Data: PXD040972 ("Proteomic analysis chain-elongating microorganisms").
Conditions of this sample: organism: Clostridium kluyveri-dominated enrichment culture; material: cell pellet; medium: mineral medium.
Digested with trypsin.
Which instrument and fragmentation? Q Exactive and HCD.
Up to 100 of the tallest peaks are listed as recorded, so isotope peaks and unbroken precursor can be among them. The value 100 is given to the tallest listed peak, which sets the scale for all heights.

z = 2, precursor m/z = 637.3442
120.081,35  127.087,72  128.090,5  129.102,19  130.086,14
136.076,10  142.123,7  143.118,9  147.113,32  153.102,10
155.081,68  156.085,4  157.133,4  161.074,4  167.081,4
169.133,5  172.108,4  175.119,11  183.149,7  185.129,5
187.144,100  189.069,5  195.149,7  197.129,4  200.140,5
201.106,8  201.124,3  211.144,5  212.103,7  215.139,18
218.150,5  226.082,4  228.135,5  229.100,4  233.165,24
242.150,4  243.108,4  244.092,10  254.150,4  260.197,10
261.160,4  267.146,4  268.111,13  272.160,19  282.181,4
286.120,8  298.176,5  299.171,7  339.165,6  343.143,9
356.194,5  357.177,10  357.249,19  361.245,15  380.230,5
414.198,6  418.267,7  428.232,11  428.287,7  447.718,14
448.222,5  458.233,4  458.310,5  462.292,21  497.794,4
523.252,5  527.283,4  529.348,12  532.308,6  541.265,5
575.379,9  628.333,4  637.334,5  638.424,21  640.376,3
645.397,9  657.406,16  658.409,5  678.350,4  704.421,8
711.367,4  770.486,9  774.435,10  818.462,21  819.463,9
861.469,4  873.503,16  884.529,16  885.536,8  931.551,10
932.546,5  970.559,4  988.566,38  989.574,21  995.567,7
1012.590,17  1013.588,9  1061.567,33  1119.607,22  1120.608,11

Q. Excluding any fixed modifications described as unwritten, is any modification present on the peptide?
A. No modifications to list.

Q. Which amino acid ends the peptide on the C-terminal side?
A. K, that is, lysine.

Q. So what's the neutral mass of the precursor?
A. Multiplying (m/z − 1.00728) by 2 gives a neutral mass of 1272.674 Da.

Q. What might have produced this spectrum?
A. GPMGLNELTTIK
Est. probability: 99%

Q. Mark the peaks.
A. a(2) at 127.087, a(2) M+1 at 128.090, y(1)-H2O at 129.102, y(1)-NH3 at 130.086, y(1) at 147.113, b(2) at 155.081, b(2) M+1 at 156.085, y(2) at 260.197, b(3)-H2O at 268.111, b(3) at 286.120, int. LNE-H2O at 339.165, b(4) at 343.143, int. LNE at 357.177, y(3) at 361.245, int. GLNE at 414.198, y(4) at 462.292, y(5) at 575.379, y(6) at 704.421, y(7) at 818.462, y(7) M+1 at 819.463, y(8) at 931.551, y(9)-H2O at 970.559, y(9) at 988.566, y(9) M+1 at 989.574, y(10) at 1119.607, y(10) M+1 at 1120.608

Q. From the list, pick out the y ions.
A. y1, y2, y3, y4, y5, y6, y7, y8, y9 and y10.

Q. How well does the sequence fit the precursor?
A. The calculated m/z comes out at 637.3447, for an error of -0.7 ppm.